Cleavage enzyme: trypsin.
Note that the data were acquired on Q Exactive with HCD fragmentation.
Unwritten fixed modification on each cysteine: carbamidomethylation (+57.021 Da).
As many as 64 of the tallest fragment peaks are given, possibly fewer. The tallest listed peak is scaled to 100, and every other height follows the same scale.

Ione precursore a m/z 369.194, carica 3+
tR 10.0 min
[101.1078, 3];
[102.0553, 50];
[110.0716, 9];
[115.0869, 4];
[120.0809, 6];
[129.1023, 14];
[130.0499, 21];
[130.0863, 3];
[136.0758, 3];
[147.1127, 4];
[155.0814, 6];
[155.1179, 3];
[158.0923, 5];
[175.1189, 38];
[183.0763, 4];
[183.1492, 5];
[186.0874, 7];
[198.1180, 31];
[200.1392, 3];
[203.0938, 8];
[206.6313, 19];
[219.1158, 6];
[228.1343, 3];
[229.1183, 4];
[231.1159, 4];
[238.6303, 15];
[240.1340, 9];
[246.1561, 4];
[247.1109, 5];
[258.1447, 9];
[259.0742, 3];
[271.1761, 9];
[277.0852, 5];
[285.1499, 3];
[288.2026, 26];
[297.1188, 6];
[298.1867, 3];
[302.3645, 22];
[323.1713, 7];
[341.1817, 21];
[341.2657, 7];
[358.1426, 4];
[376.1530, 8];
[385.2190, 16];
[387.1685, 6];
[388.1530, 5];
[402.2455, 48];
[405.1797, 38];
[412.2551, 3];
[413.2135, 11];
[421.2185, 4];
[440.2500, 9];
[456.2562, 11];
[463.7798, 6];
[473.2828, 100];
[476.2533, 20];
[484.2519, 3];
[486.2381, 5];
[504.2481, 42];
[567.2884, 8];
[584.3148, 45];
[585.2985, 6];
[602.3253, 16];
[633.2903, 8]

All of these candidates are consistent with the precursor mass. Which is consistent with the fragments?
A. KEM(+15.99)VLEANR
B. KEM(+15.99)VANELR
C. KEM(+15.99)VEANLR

C - KEM(+15.99)VEANLR.

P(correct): 99%
Fragment ions: 175.1189 is y1 | 288.2026 is y2 | 402.2455 is y3 | 473.2828 is y4 | 602.3253 is y5 | 258.1447 is b2 | 405.1797 is b3 | 203.0938 is b3²⁺ | 504.2481 is b4 | 633.2903 is b5 | 158.0923 is y1-NH3 | 271.1761 is y2-NH3 | 385.2190 is y3-NH3 | 456.2562 is y4-NH3 | 584.3148 is y5-H2O | 585.2985 is y5-NH3 | 240.1340 is b2-H2O | 341.1817 is b3-CH4SO | 387.1685 is b3-H2O | 388.1530 is b3-NH3 | 440.2500 is b4-CH4SO | 486.2381 is b4-H2O | 101.1078 is a1 | 476.2533 is a4 | 186.0874 is internal-AN | 200.1392 is internal-NL-CO | 219.1158 is internal-M(+15.99)V-CO | 228.1343 is internal-NL | 229.1183 is internal-VE | 247.1109 is internal-M(+15.99)V | 259.0742 is internal-EM(+15.99)-H2O | 277.0852 is internal-EM(+15.99) | 358.1426 is internal-EM(+15.99)V-H2O | 376.1530 is internal-EM(+15.99)V | 102.0553 is imm E